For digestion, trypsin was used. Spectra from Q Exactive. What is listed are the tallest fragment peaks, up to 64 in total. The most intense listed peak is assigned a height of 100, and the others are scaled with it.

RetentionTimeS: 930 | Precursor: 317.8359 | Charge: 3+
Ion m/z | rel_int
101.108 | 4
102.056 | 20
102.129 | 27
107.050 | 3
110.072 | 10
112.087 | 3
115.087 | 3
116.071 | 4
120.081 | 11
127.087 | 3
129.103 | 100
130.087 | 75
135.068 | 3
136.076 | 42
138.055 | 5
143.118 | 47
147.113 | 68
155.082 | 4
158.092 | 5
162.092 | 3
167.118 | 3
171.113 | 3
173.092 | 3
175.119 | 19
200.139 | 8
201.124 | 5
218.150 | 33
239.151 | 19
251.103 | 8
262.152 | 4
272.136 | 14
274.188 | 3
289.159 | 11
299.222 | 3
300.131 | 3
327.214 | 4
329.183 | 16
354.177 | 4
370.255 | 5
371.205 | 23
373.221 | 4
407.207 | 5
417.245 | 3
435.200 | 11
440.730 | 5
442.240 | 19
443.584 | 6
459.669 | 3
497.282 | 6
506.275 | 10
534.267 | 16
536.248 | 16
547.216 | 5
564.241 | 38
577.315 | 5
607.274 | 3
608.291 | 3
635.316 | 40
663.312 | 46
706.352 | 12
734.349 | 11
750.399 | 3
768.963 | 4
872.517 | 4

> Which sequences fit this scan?
AVRDYEAK
Confidence in the match: 0.99

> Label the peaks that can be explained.
m/z 101.108: Imm-K
m/z 102.056: Imm-E
m/z 112.087: Imm-R-NH3
m/z 129.103: y1-H2O
m/z 130.087: y1-NH3
m/z 136.076: Imm-Y
m/z 143.118: a2
m/z 147.113: y1
m/z 171.113: b2
m/z 200.139: y2-H2O
m/z 201.124: y2-NH3
m/z 218.150: y2
m/z 299.222: a3
m/z 327.214: b3
m/z 329.183: y3-H2O
m/z 371.205: internal-VRD
m/z 435.200: internal-RDY
m/z 440.730: y7++
m/z 442.240: b4
m/z 534.267: internal-VRDY
m/z 564.241: internal-RDYE
m/z 607.274: y5-H2O
m/z 706.352: a6
m/z 734.349: b6

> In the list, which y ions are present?
y1, y2 and y7.